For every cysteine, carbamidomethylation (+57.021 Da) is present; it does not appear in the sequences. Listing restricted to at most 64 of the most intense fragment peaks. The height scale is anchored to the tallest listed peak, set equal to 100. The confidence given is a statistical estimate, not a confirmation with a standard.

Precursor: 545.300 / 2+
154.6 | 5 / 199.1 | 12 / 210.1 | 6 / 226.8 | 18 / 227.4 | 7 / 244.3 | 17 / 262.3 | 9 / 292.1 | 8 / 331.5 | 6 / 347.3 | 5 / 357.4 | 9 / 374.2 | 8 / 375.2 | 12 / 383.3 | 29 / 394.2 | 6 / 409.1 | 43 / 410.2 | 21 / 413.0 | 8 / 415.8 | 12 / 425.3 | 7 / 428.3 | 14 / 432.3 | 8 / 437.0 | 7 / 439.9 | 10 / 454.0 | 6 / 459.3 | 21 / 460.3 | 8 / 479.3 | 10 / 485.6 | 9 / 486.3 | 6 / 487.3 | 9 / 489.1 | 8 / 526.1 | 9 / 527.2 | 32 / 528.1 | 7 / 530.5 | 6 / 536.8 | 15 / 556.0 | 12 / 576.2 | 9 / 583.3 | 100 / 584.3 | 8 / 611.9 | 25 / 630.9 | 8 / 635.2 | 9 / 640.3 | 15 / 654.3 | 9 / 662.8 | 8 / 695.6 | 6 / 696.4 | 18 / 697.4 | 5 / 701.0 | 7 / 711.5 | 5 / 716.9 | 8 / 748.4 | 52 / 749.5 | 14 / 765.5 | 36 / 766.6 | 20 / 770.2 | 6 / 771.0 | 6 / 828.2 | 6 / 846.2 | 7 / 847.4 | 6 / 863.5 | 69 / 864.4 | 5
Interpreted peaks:
199.1	a(2)+
244.3	y(2)+
394.2	b(3)+
409.1	b(4)-H3PO4+
432.3	y(7)++
486.3	y(4)+
489.1	b(4)-H2O+ or y(8)++
583.3	y(5)+
584.3	y(5)+ isotope
696.4	y(6)+
697.4	y(6)+ isotope
748.4	b(7)-H3PO4+
749.5	b(7)-H3PO4+ isotope
765.5	y(7)-H3PO4+
766.6	y(7)-H3PO4+ isotope
863.5	y(7)+
864.4	y(7)+ isotope
Likeliest peptide: LLS[Phospho]LPLEPK
Probability correct: 0.99
Competing matches: -
Mods: phosphorylation on S3 | Formula: C48H85N10O16P | Share of listed intensity explained: 47% | Backbone bonds with an ion: 5 of 8 | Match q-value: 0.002 | Order taken from the database: L6-E7, P8-K9

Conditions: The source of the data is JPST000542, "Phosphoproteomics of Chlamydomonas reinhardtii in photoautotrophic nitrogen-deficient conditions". The sample: organism: Chlamydomonas reinhardtii; material: cells; genotype: tar1-1 mutant; medium: photoautotrophic, nitrogen-deficient, air with 5% CO2. Digestion: trypsin. The spectra were recorded on LTQ Orbitrap. Expect fragment mass errors of up to 0.5 m/z.